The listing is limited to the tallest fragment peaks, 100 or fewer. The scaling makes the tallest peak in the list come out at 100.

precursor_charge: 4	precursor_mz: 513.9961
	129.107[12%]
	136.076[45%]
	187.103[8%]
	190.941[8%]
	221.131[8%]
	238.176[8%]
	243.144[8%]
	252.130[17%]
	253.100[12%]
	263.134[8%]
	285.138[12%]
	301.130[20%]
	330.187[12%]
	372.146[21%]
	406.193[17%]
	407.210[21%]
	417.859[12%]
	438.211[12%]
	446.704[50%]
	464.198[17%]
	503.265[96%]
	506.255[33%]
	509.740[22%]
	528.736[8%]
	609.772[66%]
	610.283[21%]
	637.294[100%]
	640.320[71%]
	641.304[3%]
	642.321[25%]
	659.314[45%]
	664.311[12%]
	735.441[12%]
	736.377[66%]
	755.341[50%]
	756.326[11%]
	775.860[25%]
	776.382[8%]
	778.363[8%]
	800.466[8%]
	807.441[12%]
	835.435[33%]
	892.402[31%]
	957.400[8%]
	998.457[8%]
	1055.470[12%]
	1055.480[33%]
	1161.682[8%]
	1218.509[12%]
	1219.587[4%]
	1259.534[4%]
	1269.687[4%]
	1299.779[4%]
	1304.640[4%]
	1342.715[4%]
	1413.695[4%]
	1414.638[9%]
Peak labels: 503.265 [y5], 252.130 [y5++], 640.320 [y6 +H], 755.341 [y7 +D], 892.402 [y8 +H], 446.704 [y8++], 1055.470 [y9 +Y], 1218.509 [y10 +Y], 609.772 [y10++], 659.314 [y11++ +V], 506.255 [b4], 637.294 [b5 +M], 736.377 [b6 +V], 835.435 [b7 +V], 775.860 [b12++], 641.304 [b10-NH3++], 807.441 [a7], 509.740 [precursor-NH3++++], 301.130 [YH internal], 330.187 [VMV internal], 136.076 [imm(Y)]
Best candidate: KYDVMVVYYHDHPGSSR
Reliability: very high
Calculated mass: 2051.9523 Da | Precursor mass error: +1.4 ppm | Bonds covered: 9 of 16 | Source protein: Calsequestrin (casq1a, A0A8C4I898) | Protein positions: 59-75 | Residues whose order the peaks leave open: K1-V4, P13-R17

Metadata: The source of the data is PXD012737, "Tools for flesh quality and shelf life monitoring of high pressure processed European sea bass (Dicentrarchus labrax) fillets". The sample was prepared from Dicentrarchus labrax. Experimental condition: run type: pooled QC. Proteolysis: trypsin. Mass spectrometer: TripleTOF 5600.